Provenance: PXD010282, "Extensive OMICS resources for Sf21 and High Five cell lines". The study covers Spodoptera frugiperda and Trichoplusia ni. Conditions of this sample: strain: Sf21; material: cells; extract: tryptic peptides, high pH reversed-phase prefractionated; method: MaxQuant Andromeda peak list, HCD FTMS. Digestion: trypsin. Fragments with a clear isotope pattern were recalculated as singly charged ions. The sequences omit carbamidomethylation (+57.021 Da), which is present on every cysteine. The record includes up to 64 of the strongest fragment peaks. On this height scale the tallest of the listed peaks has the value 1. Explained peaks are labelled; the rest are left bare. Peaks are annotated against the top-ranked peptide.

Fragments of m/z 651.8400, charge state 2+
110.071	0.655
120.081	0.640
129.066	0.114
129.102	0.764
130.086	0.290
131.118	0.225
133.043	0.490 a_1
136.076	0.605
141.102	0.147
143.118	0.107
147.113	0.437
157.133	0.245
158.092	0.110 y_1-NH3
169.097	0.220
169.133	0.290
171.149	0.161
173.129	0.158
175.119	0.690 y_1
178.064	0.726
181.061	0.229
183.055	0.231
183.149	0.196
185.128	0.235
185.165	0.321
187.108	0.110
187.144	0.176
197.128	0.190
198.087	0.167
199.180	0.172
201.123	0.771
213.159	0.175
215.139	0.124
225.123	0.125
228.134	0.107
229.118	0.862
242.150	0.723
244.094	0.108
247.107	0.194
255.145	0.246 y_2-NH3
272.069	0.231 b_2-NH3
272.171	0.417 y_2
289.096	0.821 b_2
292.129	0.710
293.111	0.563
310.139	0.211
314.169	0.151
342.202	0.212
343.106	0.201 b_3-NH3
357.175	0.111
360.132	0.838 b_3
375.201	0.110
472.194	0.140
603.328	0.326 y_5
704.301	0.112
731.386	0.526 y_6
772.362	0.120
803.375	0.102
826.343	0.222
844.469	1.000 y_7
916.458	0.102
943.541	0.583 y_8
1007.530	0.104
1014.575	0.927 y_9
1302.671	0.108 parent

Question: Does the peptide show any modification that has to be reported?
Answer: No, there is none to report.

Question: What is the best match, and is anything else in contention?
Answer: CQAVLQSMLPR
Confidence: 0.90

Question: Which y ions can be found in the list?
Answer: y1, y2, y5, y6, y7, y8 and y9.